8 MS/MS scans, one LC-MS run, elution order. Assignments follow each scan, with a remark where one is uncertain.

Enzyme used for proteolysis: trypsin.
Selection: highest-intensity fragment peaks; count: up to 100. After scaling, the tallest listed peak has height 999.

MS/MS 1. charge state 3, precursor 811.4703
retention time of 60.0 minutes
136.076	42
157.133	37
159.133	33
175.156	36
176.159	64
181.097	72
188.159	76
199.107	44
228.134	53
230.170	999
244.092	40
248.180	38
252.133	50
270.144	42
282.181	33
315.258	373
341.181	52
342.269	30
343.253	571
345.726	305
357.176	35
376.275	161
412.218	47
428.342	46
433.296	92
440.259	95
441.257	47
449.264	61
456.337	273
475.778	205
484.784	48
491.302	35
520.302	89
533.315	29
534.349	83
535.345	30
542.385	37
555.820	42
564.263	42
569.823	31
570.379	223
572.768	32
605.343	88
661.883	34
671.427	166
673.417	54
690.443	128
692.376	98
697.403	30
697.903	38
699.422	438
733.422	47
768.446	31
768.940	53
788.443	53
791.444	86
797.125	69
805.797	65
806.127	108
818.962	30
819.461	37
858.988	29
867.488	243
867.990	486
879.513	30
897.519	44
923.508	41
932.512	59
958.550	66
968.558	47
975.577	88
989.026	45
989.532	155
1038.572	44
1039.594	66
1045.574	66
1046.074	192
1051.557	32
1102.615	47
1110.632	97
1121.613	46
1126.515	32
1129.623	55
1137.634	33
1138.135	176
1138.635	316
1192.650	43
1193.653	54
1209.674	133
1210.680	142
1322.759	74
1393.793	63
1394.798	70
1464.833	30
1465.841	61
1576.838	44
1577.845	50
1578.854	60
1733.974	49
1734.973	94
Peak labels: y1 +K(tmt) = 376.28; y2 +G = 433.30; y3 +T = 534.35; y4 +R = 690.44; y4^2 = 345.73; y7 +GLD = 975.58; y8 +Y = 1138.64; y8^2 = 569.82; y9 +A = 1209.67; y9^2 = 605.34; y10 +I = 1322.76; y10^2 = 661.88; y11 +A = 1393.79; y11^2 = 697.40; y12 +A = 1464.83; y13^2 +A = 768.45; y14^2 +T = 818.96; y15 +P = 1733.97; y15^2 = 867.49; y17^2 +NE = 989.03; y18^2 +I = 1045.57; b1 +(tmt)-I = 343.25; b2 +I = 456.34; b3 +N = 570.38; b4 +E = 699.42; b6 +PT = 897.52; b7 +A = 968.56; b8 +A = 1039.59; b9 +A = 1110.63; y4-17 = 673.42; y5-17 = 788.44; y7-17 = 958.55; y8-17 = 1121.61; y9-17 = 1192.65; b6-18 = 879.51; a1 = 315.26; a2 = 428.34; a3 = 542.39; a4 = 671.43; precursor-17^3 = 805.80; internal PT-18 = 181.10; internal PT = 199.11; internal IN = 228.13; internal NE = 244.09; internal PTA-18 = 252.13; internal PTA = 270.14; internal PTAA = 341.18; internal INE = 357.18; internal PTAAA = 412.22; Imm-Y = 136.08; whole tag = 230.17; y11^2 isotope = 697.90; precursor-17^3 isotope = 806.13; y14^2 isotope = 819.46; y15^2 isotope = 867.99; y9-17 isotope = 1193.65; y9 isotope = 1210.68; y11 isotope = 1394.80; y15 isotope = 1734.97
Potential peptides:
  (tmt)-IINEPTAAAIAYGLDRTGK(tmt): almost certain
Backbone bonds with an ion: 16 of 18
Protein match: Heat shock 70 kDa protein 1A (HSPA1A, P0DMV8)
Protein positions: 172-190
Taxon: Homo sapiens

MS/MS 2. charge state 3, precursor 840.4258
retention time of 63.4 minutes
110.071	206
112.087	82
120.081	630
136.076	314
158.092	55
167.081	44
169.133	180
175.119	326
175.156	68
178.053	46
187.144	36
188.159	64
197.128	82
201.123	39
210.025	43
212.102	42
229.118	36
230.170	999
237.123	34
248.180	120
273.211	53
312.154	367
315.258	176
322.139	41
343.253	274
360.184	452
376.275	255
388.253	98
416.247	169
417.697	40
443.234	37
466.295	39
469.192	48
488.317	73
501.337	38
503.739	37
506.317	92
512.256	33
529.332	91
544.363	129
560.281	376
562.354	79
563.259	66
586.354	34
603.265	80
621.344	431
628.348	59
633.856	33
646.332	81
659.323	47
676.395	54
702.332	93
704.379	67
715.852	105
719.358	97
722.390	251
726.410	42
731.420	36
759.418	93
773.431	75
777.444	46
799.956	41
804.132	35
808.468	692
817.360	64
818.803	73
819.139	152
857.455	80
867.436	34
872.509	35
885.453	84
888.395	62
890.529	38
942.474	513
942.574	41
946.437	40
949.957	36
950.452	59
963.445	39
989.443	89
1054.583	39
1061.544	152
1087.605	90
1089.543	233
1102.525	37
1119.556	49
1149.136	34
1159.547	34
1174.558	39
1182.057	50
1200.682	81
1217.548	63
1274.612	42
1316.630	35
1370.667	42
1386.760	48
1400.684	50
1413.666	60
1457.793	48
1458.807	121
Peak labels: y1 +R = 175.12; y5 = 719.36; y5^2 = 360.18; y6^2 +D = 417.70; y8^2 +TA = 503.74; y9 +L = 1119.56; y9^2 = 560.28; y12^2 +PVD = 715.85; y16^2 = 949.96; b1 +(tmt)-L = 343.25; b2 +Y = 506.32; b3 +D = 621.34; b4 +T = 722.39; b5 +Y = 885.45; b6 +G = 942.47; b7 +F = 1089.54; b10 +PVD = 1400.68; y1-17 = 158.09; y3-17 = 443.23; y4-17 = 603.27; y5-17 = 702.33; y6-17 = 817.36; y7-17 = 888.40; y8-17 = 989.44; y9-17 = 1102.53; y10-17 = 1217.55; y11-17 = 1316.63; y12-17 = 1413.67; b4-18 = 704.38; b5-18 = 867.44; a1 = 315.26; a5 = 857.46; a7 = 1061.54; internal PV-28 = 169.13; internal PV = 197.13; internal DL-28 = 201.12; internal DL = 229.12; internal PVD = 312.15; internal TYG = 322.14; Imm-R-17 = 112.09; Imm-F = 120.08; Imm-Y = 136.08; whole tag = 230.17; y16^2 isotope = 950.45
Potential peptides:
  (tmt)-LYDTYGFPVDLTADVC(cam)RER: highly likely
Backbone bonds with an ion: 12 of 18

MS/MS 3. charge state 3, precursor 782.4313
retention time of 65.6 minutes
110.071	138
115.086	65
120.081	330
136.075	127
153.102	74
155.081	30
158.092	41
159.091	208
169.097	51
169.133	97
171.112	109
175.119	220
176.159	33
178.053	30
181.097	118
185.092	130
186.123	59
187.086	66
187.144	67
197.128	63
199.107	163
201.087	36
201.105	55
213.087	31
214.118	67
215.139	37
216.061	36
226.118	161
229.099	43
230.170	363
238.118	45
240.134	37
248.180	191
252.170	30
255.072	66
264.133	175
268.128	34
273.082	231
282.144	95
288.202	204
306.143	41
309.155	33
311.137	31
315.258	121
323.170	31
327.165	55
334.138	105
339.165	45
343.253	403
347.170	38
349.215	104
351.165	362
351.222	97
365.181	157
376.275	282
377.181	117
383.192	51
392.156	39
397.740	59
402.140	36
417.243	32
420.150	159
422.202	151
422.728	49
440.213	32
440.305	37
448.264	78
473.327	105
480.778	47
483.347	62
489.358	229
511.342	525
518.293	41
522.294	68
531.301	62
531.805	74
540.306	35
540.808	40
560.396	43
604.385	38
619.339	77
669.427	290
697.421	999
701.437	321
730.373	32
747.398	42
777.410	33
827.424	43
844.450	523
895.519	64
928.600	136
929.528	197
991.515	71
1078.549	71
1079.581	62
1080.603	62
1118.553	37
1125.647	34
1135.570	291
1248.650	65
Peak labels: y1 +R = 175.12; y2 +I = 288.20; y3 +E = 417.24; y4 +T = 518.29; y5 +T = 619.34; y6 +Q = 747.40; y7 +P = 844.45; y7^2 = 422.73; y8 +F = 991.52; y9 +S = 1078.55; y10 +G = 1135.57; y11 +I = 1248.65; b1 +(tmt)-L = 343.25; b2 +P = 440.31; b3 +A = 511.34; b4 +W = 697.42; b6 +PT = 895.52; y1-17 = 158.09; y6-17 = 730.37; y7-17 = 827.42; y10-17 = 1118.55; a1 = 315.26; a3 = 483.35; a4 = 669.43; internal PQT-18 = 309.16; internal PQT = 327.17; Imm-F = 120.08; Imm-W = 159.09; whole tag = 230.17
Potential peptides:
  (tmt)-LPAWPTTTIGSFPQTTEIR: almost certain
Backbone bonds with an ion: 16 of 18

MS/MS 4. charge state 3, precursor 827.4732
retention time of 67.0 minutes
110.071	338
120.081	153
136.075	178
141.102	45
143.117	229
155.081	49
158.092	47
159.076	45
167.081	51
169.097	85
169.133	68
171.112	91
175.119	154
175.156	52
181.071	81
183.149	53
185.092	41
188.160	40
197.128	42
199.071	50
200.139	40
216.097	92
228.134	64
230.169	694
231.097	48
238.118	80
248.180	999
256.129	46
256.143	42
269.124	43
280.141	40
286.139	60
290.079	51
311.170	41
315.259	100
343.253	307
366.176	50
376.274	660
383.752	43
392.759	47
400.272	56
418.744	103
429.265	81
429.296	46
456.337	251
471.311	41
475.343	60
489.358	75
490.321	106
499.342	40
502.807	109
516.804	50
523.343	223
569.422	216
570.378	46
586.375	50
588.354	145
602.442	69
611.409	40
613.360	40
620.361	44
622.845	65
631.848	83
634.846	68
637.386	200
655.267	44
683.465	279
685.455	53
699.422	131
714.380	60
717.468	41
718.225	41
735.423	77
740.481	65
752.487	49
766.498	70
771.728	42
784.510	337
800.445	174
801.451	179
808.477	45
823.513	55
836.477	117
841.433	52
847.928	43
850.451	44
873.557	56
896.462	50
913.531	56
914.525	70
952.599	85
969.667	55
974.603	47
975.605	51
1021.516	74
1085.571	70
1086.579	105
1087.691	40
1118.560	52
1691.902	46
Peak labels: y1 +K(tmt) = 376.27; y2 +I = 489.36; y3 +L = 602.44; y4 +D = 717.47; y6 +GV = 873.56; y7 +T = 974.60; y8 +I = 1087.69; b1 +(tmt)-I = 343.25; b2 +Q = 471.31; b3 +V = 570.38; b4 +E = 699.42; b5 +H = 836.48; b5^2 = 418.74; b7^2 +PV = 516.80; b9^2 +TE = 631.85; b9-18^2 = 622.85; a1 = 315.26; internal VEH = 366.18; Imm-H = 110.07; whole tag = 230.17; y7 isotope = 975.61
Potential peptides:
  (tmt)-IQVEHPVTEMITGVDLIK(tmt): highly likely
Backbone bonds with an ion: 14 of 17
Likely interfering peptide: (tmt)-ILINTPASQGGIGDLYNFK(tmt)/3 at m/z 827.14, with b2 = 456.34; y2 = 523.34; b3 = 569.42; y3 = 637.39; b4 = 683.47; b5 = 784.51; y4 = 800.45; y5 = 913.53; b7 = 952.60

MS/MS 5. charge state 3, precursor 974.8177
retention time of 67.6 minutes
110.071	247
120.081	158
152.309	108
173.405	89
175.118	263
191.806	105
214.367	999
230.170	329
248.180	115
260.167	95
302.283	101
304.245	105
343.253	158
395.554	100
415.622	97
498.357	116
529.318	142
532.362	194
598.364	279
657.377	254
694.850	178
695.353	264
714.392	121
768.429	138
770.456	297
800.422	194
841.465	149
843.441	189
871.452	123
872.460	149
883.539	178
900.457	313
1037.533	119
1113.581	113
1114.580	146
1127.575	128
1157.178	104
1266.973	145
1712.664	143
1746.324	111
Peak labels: y1 +R = 175.12; b1 +(tmt)-I = 343.25; b4 +ENQ = 714.39; b5 +E = 843.44; b6 +G = 900.46; b8 +LN = 1127.58; y6-64 = 598.36; y8-64 = 800.42; y11-64 = 1113.58; a6 = 872.46; Imm-F = 120.08; whole tag = 230.17; y11-64 isotope = 1114.58
Potential peptides:
  (tmt)-IENQEGLNNFDEILEASDGIM(ox)VAR: highly likely
Backbone bonds with an ion: 6 of 23
Likely interfering peptide: (tmt)-IADQLIVGGGIANTFIAAQGHDVGK(tmt)/3 at m/z 975.22, with b3 = 529.32; y3 = 532.36; b4 = 657.38; b5 = 770.46; y6 = 841.47; b6 = 883.54

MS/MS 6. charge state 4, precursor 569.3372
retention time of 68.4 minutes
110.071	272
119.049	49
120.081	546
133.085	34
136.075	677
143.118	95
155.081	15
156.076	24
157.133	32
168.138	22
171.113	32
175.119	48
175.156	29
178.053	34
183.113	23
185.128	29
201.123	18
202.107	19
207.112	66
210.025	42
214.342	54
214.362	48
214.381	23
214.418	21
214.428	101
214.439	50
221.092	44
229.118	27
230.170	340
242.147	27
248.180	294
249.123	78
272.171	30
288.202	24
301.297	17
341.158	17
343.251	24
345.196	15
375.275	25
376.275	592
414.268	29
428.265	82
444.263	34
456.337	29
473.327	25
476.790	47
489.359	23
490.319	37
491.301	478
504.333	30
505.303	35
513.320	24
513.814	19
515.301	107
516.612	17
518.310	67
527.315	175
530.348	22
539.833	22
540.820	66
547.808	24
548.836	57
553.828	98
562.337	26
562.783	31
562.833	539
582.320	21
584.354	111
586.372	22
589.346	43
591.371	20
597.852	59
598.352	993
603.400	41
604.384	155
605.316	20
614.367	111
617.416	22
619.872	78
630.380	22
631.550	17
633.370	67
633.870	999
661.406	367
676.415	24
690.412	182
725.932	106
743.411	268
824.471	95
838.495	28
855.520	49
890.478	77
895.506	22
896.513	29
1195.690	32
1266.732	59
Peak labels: y1 +K(tmt) = 376.28; y2 +D = 491.30; y3 +L = 604.38; y4 +G = 661.41; y5 +Y = 824.47; y6 +A = 895.51; b5 = 855.52; b5^2 = 428.27; b6^2 +P = 476.79; b7^2 +T = 527.32; b8^2 +A = 562.83; b9 +A = 1195.69; b9^2 = 598.35; b10 +A = 1266.73; b10^2 = 633.87; b11^2 +L = 690.41; b12^2 +A = 725.93; y3-18 = 586.37; b5-17 = 838.50; b7-18^2 = 518.31; b8-18^2 = 553.83; b9-18^2 = 589.35; internal GL-28 = 143.12; internal AL-28 = 157.13; internal GL = 171.11; internal AL = 185.13; internal LD-28 = 201.12; internal YG = 221.09; internal LD = 229.12; Imm-Y = 136.08; whole tag = 230.17
Potential peptides:
  (tmt)-RIINEPTAAALAYGLDK(tmt): about even
  (tmt)-RIINEPTAAAIAYGLDK(tmt): about even
The sequence fits with Ile and with Leu.

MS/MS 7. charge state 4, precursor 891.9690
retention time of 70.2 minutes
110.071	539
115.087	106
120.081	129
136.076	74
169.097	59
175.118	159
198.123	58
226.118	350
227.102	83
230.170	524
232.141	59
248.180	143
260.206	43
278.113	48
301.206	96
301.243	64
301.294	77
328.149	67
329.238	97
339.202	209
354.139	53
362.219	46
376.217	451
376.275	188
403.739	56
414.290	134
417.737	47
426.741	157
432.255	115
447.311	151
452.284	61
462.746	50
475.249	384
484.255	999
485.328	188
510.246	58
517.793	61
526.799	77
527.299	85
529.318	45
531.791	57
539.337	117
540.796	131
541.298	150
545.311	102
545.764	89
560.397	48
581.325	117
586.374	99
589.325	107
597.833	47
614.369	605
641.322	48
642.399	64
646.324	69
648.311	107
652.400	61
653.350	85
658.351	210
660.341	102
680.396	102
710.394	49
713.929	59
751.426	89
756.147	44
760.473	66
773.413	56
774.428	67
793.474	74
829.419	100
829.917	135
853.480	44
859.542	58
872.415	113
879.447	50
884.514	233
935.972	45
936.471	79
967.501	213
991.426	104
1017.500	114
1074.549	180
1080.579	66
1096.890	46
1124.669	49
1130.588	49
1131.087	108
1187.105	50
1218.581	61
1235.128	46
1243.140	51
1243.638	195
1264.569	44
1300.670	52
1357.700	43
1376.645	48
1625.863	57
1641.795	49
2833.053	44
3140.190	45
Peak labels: y1 +R = 175.12; y2 +G = 232.14; y4 +TV = 432.26; y6 +PE = 658.35; y8 +LL = 884.51; y15^2 = 829.42; y17^2 +NV = 935.97; y18^2 +Y = 1017.50; y20^2 +IL = 1130.59; y22^2 +PQ = 1243.14; b1 +(tmt)-A = 301.21; b2 +I = 414.29; b3 +A = 485.33; b4 +E = 614.37; b5 +H = 751.43; b5^2 = 376.22; b6^2 +T = 426.74; b7 +D = 967.50; b7^2 = 484.26; b8 +L = 1080.58; b8^2 = 540.80; b9^2 +P = 589.33; b10^2 +Q = 653.35; y6-17 = 641.32; b6-18^2 = 417.74; b7-18^2 = 475.25; b8-18^2 = 531.79; a4 = 586.37; internal PQ-28 = 198.12; internal PQ = 226.12; internal PE = 227.10; internal YN = 278.11; internal PET = 328.15; internal LPQ = 339.20; internal HTD = 354.14; internal LPQI = 452.28; Imm-H = 110.07; Imm-Y = 136.08; whole tag = 230.17; b8^2 isotope = 541.30; y15^2 isotope = 829.92; y17^2 isotope = 936.47; y20^2 isotope = 1131.09
Potential peptides:
  (tmt)-AIAEHTDLPQILYNVPSRTGC(cam)DLLPETVGR: almost certain
Backbone bonds with an ion: 18 of 29

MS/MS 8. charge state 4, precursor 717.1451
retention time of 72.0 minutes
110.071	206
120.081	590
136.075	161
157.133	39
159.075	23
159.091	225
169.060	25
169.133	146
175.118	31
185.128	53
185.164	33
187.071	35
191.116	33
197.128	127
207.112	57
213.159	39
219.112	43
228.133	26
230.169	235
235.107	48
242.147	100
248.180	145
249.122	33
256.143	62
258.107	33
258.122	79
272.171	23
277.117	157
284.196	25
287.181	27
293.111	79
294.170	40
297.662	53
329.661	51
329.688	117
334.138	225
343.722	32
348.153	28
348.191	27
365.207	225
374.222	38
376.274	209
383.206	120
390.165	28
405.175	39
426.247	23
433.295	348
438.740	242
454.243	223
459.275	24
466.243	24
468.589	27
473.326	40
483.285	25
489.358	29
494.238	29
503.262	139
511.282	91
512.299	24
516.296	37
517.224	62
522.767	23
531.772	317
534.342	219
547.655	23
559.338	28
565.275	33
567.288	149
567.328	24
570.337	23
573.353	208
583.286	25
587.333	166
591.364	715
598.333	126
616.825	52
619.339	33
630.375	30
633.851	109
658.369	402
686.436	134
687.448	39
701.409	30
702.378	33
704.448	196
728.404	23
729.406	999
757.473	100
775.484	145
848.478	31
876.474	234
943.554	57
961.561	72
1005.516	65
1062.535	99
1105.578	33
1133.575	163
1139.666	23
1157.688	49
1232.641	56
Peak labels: y1 +K(tmt) = 376.27; y2 +G = 433.30; y3 +T = 534.34; y4 +G = 591.36; y5 +I = 704.45; y6 +A = 775.48; y7 +W = 961.56; y9 +PV = 1157.69; b2 +(tmt)-TQ = 459.28; b3 +G = 516.30; b4 +A = 587.33; b5 +A = 658.37; b6 +A = 729.41; b7 +F = 876.47; b8 +E = 1005.52; b9 +G = 1062.54; b10 +A = 1133.58; b11 +V = 1232.64; y4-18 = 573.35; y4-18^2 = 287.18; y5-18 = 686.44; y5-18^2 = 343.72; y6-18 = 757.47; y7-18 = 943.55; y9-18 = 1139.67; y9-18^2 = 570.34; a4 = 559.34; a5 = 630.38; a6 = 701.41; a7 = 848.48; a10 = 1105.58; internal IA-28 = 157.13; internal GT = 159.08; internal EG-18 = 169.06; internal PV-28 = 169.13; internal IA = 185.13; internal VI-28 = 185.16; internal EG = 187.07; internal AF-28 = 191.12; internal PV = 197.13; internal AY-28 = 207.11; internal VI = 213.16; internal AF = 219.11; internal GAV = 228.13; internal AY = 235.11; internal AIG = 242.15; internal FE-28 = 249.12; internal EGA = 258.11; internal WA = 258.12; internal FE = 277.12; internal AVI = 284.20; internal YE = 293.11; internal FEG = 334.14; internal AFE = 348.15; internal IAY = 348.19; internal PVW = 383.21; internal YEP = 390.17; internal AFEG = 405.18; internal PVWA = 454.24; internal PVWAI = 567.33; Imm-F = 120.08; Imm-Y = 136.08; Imm-W = 159.09; whole tag = 230.17
Potential peptides:
  (tmt)-TQGAAAFEGAVIAYEPVWAIGTGK(tmt): almost certain
Backbone bonds with an ion: 18 of 23